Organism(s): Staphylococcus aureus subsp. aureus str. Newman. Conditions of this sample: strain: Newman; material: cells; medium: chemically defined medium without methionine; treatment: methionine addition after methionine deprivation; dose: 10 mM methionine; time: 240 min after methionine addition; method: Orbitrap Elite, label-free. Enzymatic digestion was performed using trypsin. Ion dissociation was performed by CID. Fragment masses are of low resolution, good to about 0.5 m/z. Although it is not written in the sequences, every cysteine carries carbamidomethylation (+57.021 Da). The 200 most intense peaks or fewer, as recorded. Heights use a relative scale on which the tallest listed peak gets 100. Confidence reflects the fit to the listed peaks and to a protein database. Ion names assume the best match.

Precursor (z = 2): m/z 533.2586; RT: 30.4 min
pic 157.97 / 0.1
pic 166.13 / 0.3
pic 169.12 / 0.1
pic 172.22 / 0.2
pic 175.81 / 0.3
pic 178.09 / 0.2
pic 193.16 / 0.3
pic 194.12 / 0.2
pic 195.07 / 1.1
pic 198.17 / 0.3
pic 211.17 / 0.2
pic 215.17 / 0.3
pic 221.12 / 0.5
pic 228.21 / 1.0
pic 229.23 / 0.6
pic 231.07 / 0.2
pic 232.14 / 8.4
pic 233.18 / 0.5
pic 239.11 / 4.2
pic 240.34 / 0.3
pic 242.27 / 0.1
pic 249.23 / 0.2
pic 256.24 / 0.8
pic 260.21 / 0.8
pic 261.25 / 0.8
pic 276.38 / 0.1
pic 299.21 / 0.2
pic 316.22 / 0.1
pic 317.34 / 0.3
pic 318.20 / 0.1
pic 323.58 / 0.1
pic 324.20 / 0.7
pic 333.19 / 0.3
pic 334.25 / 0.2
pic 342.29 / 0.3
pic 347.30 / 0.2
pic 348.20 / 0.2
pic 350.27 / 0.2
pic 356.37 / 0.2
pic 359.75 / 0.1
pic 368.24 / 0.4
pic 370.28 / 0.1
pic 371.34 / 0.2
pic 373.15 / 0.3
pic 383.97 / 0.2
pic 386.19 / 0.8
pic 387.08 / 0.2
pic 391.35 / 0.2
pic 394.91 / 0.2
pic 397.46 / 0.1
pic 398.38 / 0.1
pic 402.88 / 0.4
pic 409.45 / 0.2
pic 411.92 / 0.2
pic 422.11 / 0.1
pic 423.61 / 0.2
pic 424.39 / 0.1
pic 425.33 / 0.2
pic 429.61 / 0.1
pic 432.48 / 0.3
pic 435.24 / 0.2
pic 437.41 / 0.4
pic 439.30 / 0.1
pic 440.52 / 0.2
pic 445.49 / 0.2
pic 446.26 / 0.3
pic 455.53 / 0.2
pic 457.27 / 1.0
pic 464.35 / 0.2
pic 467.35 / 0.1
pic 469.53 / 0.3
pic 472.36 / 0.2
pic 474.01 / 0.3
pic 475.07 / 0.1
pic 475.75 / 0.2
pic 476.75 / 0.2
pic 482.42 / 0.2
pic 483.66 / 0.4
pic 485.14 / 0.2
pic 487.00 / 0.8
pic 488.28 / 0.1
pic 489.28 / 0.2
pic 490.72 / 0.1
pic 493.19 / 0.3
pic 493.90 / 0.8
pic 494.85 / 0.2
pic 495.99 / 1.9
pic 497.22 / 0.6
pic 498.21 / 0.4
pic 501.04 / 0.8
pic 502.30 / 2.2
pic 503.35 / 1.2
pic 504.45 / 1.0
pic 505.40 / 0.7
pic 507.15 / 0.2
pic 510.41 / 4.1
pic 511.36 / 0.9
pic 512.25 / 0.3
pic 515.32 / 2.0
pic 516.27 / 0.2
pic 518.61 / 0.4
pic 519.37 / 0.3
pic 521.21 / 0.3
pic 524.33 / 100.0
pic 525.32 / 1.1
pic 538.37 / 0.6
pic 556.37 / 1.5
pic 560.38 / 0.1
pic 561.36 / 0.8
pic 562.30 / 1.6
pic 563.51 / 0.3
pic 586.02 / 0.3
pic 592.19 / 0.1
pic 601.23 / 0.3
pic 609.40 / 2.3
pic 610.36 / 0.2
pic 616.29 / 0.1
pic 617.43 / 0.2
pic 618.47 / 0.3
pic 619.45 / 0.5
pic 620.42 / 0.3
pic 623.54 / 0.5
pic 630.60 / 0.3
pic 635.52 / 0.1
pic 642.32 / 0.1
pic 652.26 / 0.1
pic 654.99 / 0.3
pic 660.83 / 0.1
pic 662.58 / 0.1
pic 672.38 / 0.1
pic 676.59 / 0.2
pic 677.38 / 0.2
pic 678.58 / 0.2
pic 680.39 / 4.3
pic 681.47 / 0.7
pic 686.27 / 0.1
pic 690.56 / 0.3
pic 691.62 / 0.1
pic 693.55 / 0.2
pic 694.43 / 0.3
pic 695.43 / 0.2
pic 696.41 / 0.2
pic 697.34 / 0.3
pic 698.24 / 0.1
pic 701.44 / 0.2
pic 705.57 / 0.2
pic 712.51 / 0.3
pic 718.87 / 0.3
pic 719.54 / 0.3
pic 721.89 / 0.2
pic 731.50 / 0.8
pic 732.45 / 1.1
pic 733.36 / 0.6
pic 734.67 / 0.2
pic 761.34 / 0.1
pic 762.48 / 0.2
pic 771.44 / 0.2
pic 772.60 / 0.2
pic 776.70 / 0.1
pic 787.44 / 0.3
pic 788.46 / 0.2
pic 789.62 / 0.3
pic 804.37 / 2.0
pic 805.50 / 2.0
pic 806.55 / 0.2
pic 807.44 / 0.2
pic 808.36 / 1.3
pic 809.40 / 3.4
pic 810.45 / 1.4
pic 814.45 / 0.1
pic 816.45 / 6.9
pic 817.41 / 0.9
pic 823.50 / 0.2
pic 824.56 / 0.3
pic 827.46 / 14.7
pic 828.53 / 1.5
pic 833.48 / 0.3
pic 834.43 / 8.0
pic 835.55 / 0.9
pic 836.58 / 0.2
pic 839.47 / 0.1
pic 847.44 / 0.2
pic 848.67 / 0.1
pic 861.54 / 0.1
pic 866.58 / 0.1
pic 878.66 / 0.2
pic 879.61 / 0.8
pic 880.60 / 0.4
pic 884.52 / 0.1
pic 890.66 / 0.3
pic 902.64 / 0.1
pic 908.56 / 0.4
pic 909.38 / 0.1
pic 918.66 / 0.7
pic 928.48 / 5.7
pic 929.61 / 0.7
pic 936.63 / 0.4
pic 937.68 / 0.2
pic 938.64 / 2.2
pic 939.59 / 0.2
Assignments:
* 232.14 = y2
* 510.41 = y4
* 609.40 = y5
* 680.39 = y6
* 827.46 = y7
* 928.48 = y8
* 239.11 = b2
* 834.43 = b7
* 809.40 = y7-H2O
* 816.45 = b7-H2O
* 524.33 = prec-H2O 2+
* 511.36 = y4 M+1
* 610.36 = y5 M+1
* 681.47 = y6 M+1
* 810.45 = y7-H2O M+1
* 817.41 = b7-H2O M+1
* 828.53 = y7 M+1
* 835.55 = b7 M+1
* 929.61 = y8 M+1
Candidates, best first:
1. HTFAVYDGR (prob. 0.99)
Modifications: none; Calculated mass: 1064.5039 Da; Error: -1.2 ppm; Explained intensity: 71%; Bond coverage: 6 of 8; Observed mass: 1064.503 Da